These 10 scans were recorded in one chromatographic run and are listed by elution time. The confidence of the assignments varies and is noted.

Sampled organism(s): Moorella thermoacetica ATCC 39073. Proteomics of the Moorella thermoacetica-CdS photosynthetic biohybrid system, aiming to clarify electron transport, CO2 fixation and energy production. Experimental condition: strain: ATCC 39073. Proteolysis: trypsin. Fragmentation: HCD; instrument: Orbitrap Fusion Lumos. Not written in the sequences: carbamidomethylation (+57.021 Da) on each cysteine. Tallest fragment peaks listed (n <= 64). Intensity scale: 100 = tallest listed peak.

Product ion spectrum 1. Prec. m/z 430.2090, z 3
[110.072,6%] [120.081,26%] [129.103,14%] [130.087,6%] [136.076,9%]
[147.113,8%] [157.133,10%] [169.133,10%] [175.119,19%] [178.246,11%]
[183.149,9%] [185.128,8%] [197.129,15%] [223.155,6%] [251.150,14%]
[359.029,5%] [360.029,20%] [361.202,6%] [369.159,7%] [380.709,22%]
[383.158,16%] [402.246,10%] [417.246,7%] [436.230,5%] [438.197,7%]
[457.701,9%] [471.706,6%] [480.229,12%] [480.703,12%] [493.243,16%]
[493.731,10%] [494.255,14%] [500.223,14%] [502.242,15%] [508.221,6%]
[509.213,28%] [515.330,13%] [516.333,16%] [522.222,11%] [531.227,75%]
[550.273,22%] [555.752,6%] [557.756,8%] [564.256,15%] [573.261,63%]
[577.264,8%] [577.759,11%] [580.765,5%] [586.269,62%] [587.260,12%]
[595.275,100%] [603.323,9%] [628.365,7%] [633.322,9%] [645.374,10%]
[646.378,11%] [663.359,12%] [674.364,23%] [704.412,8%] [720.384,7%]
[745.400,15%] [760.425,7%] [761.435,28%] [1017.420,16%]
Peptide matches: unassigned

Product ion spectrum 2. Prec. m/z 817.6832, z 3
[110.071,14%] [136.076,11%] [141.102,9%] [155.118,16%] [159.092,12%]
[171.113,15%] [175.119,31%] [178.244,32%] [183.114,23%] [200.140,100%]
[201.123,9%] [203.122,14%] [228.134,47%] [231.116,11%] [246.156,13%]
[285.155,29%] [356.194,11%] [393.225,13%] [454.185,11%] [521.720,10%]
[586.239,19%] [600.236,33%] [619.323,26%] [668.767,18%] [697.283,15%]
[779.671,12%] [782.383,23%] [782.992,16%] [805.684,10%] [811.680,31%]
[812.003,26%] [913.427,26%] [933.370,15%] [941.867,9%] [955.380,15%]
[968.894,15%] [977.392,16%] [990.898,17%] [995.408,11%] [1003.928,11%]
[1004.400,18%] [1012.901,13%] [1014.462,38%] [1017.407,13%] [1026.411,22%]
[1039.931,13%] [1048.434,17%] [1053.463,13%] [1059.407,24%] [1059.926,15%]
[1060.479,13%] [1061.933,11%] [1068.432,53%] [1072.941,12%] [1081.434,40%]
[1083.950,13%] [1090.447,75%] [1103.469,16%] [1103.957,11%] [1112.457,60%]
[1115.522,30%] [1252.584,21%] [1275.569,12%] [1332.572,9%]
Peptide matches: {"NLGAAAAGENYEHTTMYPEFAR, carrying a calcium ion in place of two protons (+37.947 Da) at an undetermined site": 0.90}
Peak identities:
* 110.07 = immonium H
* 136.08 = immonium Y
* 171.11 = int(LG)
* 175.12 = y1
* 200.14 = a2
* 228.13 = b2
* 246.16 = y2
* 285.16 = b3
* 356.19 = b4
* 393.23 = y3
* 619.32 = y5
* 668.77 = b13++
* 779.67 = y21+++
* 782.38 = y6
* 811.68 = parent-H2O+++
* 812.00 = parent-NH3+++
* 913.43 = y7
* 933.37 = y15-NH3++
* 941.87 = y15++
* 977.39 = y16++
* 1004.40 = y17-NH3++
* 1012.90 = y17++
* 1014.46 = y8
* 1048.43 = y18++
* 1083.95 = y19++
* 1103.96 = y20-NH3++
* 1112.46 = y20++
* 1115.52 = y9
* 1252.58 = y10

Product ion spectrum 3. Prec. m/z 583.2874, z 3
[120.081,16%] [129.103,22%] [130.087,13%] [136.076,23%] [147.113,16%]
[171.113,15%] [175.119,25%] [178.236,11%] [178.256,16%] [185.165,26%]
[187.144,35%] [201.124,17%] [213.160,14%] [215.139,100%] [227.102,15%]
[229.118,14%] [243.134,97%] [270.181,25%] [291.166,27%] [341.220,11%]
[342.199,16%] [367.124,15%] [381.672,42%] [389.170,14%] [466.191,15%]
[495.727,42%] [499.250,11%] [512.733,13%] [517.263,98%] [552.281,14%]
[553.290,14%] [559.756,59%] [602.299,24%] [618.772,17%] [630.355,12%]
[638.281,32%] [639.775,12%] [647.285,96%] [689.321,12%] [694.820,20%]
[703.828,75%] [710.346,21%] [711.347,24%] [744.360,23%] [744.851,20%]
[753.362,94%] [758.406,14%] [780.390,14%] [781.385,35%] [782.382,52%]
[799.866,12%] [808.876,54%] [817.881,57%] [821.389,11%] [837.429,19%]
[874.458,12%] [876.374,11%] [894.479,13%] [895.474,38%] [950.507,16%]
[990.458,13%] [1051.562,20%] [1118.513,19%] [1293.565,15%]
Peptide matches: {"IEVIGPDIDQIPEGSK plus a calcium ion in place of two protons (+37.947 Da), site not determined": 0.90}
Peak identities:
* 129.10 = y1-H2O
* 130.09 = y1-NH3
* 147.11 = y1
* 171.11 = int(IG)
* 185.17 = int(VI-CO)
* 201.12 = int(EV-CO)
* 213.16 = int(VI)
* 215.14 = a2
* 227.10 = int(PE)
* 229.12 = int(EV)
* 243.13 = b2
* 270.18 = int(VIG)
* 291.17 = y3
* 342.20 = b3
* 499.25 = y5-H2O
* 512.73 = y9++
* 517.26 = y5
* 618.77 = y11++
* 630.36 = y6
* 638.28 = y12-H2O++
* 647.29 = y12++
* 694.82 = y13-H2O++
* 703.83 = y13++
* 744.36 = y14-H2O++
* 744.85 = y14-NH3++
* 753.36 = y14++
* 758.41 = y7
* 808.88 = y15-H2O++
* 817.88 = y15++
* 990.46 = b9
* 1118.51 = b10
* 1293.57 = y12

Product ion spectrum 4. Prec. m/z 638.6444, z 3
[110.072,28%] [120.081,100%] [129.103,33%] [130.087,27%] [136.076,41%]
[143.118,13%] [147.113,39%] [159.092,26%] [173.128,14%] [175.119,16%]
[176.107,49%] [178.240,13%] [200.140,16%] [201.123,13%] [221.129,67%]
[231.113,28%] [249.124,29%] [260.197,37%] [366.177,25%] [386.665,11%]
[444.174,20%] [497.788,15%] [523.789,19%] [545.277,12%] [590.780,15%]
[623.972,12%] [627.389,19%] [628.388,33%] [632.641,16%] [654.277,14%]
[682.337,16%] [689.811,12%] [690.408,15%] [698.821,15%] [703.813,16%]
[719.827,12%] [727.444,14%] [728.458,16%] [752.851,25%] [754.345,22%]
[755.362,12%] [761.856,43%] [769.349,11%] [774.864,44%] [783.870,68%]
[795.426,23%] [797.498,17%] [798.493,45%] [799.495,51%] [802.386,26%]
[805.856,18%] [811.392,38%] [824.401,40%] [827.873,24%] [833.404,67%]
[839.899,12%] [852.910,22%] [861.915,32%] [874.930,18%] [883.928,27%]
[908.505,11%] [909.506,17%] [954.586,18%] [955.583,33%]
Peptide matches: {"FTVGITDDVTHTSLEIK plus a calcium ion in place of two protons (+37.947 Da), site not determined": 0.90}
Peak identities:
* 110.07 = immonium H
* 120.08 = immonium F
* 129.10 = y1-H2O
* 130.09 = y1-NH3
* 147.11 = y1
* 173.13 = int(TV-CO)
* 201.12 = int(TV)
* 221.13 = a2
* 231.11 = b2-H2O
* 249.12 = b2
* 260.20 = y2
* 632.64 = parent-H2O+++
* 654.28 = b12-H2O++
* 689.81 = y12-H2O++
* 690.41 = y6
* 698.82 = y12++
* 754.35 = b14-H2O++
* 755.36 = y13++
* 774.86 = y14-H2O++
* 783.87 = y14++
* 824.40 = y15-H2O++
* 827.87 = b15++
* 833.40 = y15++
* 874.93 = y16-H2O++
* 883.93 = y16++

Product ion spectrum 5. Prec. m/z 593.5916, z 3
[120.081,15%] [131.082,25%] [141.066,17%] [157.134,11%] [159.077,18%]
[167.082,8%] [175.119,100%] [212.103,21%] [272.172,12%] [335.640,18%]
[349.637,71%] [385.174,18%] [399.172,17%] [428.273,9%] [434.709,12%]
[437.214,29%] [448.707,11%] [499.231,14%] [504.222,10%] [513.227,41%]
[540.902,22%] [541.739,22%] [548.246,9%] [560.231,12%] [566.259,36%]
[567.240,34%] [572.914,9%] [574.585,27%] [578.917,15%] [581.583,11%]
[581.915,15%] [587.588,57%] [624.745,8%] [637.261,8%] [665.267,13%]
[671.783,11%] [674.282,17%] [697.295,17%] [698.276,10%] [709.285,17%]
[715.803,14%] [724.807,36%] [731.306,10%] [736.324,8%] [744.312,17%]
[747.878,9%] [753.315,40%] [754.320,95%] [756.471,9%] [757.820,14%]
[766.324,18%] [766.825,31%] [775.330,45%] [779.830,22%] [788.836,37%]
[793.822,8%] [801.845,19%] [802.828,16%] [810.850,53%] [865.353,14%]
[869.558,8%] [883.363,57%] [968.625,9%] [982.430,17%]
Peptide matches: {"GTATTVEVVEGMEFDR, carrying a calcium ion in place of two protons (+37.947 Da) at an undetermined site": 0.90}
Peak identities:
* 120.08 = immonium F
* 131.08 = a2
* 141.07 = b2-H2O
* 159.08 = b2
* 175.12 = y1
* 212.10 = b3-H2O
* 437.21 = y3
* 540.90 = y14+++
* 548.25 = y4-H2O
* 566.26 = y4
* 574.59 = y15+++
* 587.59 = parent-H2O+++
* 624.75 = y10++
* 674.28 = y11++
* 697.30 = y5
* 715.80 = y12-H2O++
* 724.81 = y12++
* 754.32 = y6
* 766.32 = y13-H2O++
* 766.83 = y13-H2O++ M+1
* 775.33 = y13++
* 801.85 = y14-H2O++
* 810.85 = y14++
* 865.35 = y7-H2O
* 883.36 = y7
* 982.43 = y8

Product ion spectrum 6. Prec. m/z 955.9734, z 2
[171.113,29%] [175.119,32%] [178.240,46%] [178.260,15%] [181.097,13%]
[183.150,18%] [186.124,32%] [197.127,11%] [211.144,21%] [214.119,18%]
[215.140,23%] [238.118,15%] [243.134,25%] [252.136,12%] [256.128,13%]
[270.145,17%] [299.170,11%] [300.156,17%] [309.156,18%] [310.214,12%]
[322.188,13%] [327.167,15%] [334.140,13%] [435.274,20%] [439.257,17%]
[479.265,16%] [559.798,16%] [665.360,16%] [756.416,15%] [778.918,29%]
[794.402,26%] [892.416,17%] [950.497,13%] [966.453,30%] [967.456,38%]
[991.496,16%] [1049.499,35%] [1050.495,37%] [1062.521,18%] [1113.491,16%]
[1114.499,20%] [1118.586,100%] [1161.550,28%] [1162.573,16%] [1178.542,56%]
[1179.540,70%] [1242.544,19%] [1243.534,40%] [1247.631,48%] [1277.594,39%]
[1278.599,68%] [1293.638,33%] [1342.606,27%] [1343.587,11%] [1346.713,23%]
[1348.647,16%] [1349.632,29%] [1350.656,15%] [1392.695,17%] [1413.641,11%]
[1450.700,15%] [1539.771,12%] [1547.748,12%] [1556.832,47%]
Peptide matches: unidentified

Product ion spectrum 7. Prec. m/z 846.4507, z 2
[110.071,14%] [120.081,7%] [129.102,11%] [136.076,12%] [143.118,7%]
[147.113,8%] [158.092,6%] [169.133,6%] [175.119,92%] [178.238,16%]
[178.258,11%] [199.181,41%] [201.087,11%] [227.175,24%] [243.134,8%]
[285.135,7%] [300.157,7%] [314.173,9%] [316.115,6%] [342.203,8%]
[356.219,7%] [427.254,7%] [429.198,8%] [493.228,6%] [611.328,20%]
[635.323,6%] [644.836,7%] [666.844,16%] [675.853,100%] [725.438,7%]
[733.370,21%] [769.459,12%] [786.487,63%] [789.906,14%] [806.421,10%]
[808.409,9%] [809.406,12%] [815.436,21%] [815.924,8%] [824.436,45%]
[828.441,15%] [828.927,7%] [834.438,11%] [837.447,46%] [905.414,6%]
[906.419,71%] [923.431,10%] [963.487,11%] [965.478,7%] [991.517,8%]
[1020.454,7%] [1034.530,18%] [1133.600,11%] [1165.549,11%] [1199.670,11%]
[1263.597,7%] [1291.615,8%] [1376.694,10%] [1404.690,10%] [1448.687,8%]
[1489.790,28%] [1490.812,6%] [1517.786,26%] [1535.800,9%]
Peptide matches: {"ILDEAVAGDNIGTLLR, carrying a sodium ion in place of a proton (+21.982 Da) at an undetermined site": 0.90}
Peak identities:
* 158.09 = y1-NH3
* 175.12 = y1
* 199.18 = a2
* 227.18 = b2
* 342.20 = b3
* 493.23 = b4
* 666.84 = y13-H2O++
* 675.85 = y13++
* 733.37 = y14++
* 769.46 = y7-NH3
* 786.49 = y7
* 789.91 = y15++
* 837.45 = parent-H2O++
* 906.42 = b9
* 1020.45 = b10
* 1199.67 = y12
* 1291.62 = b13
* 1404.69 = b14
* 1448.69 = y14-NH3
* 1489.79 = a15
* 1517.79 = b15

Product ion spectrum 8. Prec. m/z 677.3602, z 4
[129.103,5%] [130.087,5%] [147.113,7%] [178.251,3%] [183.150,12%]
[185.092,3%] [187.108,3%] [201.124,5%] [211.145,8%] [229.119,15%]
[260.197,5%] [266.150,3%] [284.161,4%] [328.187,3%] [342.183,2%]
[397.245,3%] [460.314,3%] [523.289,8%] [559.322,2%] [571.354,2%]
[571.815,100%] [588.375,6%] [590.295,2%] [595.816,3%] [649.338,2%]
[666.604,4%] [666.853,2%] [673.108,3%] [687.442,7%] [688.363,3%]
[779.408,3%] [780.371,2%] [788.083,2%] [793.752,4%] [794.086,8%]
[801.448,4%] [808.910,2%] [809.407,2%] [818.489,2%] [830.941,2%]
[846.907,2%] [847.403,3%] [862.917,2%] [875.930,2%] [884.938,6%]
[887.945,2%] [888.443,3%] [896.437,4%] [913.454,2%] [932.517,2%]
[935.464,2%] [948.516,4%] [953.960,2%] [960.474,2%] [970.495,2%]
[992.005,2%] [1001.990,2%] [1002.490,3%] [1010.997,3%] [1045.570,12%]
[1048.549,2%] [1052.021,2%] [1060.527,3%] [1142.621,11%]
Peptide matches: {"IDVPSVLLTPIMVDKDNMVQTVIK + a potassium ion in place of a proton (+37.956 Da) (site open)": 0.90}
Peak identities:
* 129.10 = y1-H2O
* 130.09 = y1-NH3
* 147.11 = y1
* 201.12 = a2
* 229.12 = b2
* 260.20 = y2
* 266.15 = int(VPS-H2O)
* 284.16 = int(VPS)
* 328.19 = b3
* 342.18 = int(PIM)
* 397.25 = int(PSVL)
* 460.31 = y4
* 588.38 = y5
* 590.30 = y15+++
* 673.11 = parent-NH3++++
* 687.44 = y6
* 793.75 = y21+++
* 794.09 = y21+++ M+1
* 801.45 = y7-NH3
* 818.49 = y7
* 875.93 = y15-H2O++
* 884.94 = y15++
* 932.52 = y8
* 935.46 = y16++
* 992.01 = y17++
* 1001.99 = b18-NH3++
* 1002.49 = b18-NH3++ M+1
* 1048.55 = y18++

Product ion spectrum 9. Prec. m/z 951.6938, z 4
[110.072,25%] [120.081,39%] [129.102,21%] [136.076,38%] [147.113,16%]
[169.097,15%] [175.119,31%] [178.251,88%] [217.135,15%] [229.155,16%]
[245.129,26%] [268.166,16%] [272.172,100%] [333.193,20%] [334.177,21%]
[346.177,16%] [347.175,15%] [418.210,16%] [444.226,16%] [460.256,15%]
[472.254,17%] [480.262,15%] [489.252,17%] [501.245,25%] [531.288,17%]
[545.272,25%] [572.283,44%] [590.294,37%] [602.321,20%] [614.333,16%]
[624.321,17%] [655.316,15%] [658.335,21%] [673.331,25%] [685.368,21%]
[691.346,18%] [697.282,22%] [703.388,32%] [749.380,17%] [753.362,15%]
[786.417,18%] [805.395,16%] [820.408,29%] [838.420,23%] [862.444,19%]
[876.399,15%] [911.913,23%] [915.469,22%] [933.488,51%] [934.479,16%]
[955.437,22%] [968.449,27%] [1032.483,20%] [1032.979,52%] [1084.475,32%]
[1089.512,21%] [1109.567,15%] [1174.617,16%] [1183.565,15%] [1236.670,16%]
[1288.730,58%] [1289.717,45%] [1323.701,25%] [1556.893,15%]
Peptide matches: {"SDELHDPMIN(deam)NYHIAALELAAGDQVEAMEGYAWK at M+1": 0.50, "SDELHDPMINN(deam)YHIAALELAAGDQVEAMEGYAWK at M+1": 0.40}
Peak identities, taking the likeliest candidate:
* 110.07 = immonium H
* 129.10 = y1-H2O
* 136.08 = immonium Y
* 147.11 = y1
* 333.19 = y2
* 624.32 = y5
* 697.28 = b6
* 753.36 = y6
* 876.40 = b15++
* 911.91 = b16++
* 955.44 = y8
* 968.45 = b17++
* 1032.98 = b18++
* 1084.48 = y9
* 1089.51 = b19++
* 1109.57 = y21-H2O++
* 1183.57 = y10

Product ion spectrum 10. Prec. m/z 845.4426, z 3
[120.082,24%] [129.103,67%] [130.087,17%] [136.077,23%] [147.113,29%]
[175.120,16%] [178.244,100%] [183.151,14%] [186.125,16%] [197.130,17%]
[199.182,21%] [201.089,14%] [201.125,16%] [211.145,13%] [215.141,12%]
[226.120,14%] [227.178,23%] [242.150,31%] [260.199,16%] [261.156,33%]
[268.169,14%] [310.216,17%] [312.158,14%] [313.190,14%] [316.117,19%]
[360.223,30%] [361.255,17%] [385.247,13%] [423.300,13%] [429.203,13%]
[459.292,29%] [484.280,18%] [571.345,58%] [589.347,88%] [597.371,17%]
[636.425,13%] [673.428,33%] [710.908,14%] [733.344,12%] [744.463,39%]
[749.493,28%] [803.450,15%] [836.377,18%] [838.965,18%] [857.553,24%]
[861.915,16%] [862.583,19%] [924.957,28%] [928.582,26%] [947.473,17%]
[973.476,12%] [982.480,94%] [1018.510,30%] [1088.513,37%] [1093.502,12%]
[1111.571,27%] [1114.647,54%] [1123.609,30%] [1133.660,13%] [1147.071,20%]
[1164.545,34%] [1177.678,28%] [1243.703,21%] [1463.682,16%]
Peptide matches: not identified